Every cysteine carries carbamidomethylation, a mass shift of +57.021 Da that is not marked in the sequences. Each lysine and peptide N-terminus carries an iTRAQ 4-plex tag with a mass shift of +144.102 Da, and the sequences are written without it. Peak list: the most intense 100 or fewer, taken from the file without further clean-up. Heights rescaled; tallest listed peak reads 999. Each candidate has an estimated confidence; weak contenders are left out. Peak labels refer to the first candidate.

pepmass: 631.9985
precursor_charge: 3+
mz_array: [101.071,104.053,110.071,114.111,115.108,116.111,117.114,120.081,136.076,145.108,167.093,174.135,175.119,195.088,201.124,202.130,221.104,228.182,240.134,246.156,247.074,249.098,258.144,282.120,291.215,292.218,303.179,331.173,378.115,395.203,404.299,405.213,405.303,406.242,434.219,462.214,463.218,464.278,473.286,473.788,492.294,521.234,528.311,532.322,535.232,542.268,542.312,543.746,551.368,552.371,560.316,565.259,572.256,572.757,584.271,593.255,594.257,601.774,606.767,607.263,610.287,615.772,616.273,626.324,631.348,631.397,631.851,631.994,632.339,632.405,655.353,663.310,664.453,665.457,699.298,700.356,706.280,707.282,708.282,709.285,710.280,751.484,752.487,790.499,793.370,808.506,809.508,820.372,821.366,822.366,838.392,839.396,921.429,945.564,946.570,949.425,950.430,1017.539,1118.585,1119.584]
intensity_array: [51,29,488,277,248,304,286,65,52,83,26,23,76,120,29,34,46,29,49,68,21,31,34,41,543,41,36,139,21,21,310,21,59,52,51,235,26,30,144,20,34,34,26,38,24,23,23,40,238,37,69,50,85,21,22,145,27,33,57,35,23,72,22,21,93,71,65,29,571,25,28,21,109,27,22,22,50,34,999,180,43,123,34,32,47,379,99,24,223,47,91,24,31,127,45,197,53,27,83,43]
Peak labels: imm(Q) (101.071); imm(M) (104.053); imm(H) (110.071); reporter ion (114.111); reporter ion (115.108); reporter ion (116.111); reporter ion (117.114); imm(F) (120.081); cleaved tag (145.108); internal HG-CO (167.093); a1+ (174.135); internal HG (195.088); internal SL (201.124); b1+ (202.130); internal GSL-H2O (240.134); internal MD (247.074); internal GSL (258.144); internal HGS (282.120); y1+ (291.215); y1+ isotope (292.218); a2+ (303.179); b2+ (331.173); internal MMD (378.115); internal HGSL (395.203); y2+ (404.299); internal GSLF (405.213); y2+ isotope (405.303); a3+ (434.219); b3+ (462.214); b3+ isotope (463.218); y7-H2O++ (464.278); y7++ (473.286); y7++ isotope (473.788); y8-H2O++ (528.311); b8-NH3++ (535.232); b8++ (543.746); y3+ (551.368); y3+ isotope (552.371); a4+ (565.259); b9++ (572.256); b9++ isotope (572.757); b4+ (593.255); b4+ isotope (594.257); b10-H2O++ (606.767); b10-H2O++ isotope (607.263); b10++ (615.772); b10++ isotope (616.273); precursor-NH3+++ (626.324); b11-H2O++ (663.310); y4+ (664.453); y4+ isotope (665.457); b5+ (708.282); b5+ isotope (709.285); y5+ (751.484); y5+ isotope (752.487); y6-H2O+ (790.499); a6+ (793.370); y6+ (808.506); y6+ isotope (809.508); b6+ (821.366); b6+ isotope (822.366); a7+ (921.429); y7+ (945.564); y7+ isotope (946.570); b7+ (949.425); b7+ isotope (950.430)
Leading candidate: GEMMDLQHGSLFLK - 99%
Calculated mass: 1892.9732 Da | Precursor mass error: +0.2 ppm | Backbone bonds with an ion: 13 of 13 | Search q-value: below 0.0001 | Protein match: L-lactate dehydrogenase A chain (Ldha, P06151) | Residues: 60-73 | Taxon: Mus musculus | Observed mass: 1892.974 Da

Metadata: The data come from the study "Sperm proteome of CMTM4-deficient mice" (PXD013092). This one is from Mus musculus. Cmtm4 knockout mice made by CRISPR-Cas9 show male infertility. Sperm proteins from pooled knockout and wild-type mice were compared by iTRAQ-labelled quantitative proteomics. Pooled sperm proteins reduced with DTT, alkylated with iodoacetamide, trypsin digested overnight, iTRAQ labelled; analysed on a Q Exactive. The sample was digested using trypsin. Recorded on Q Exactive.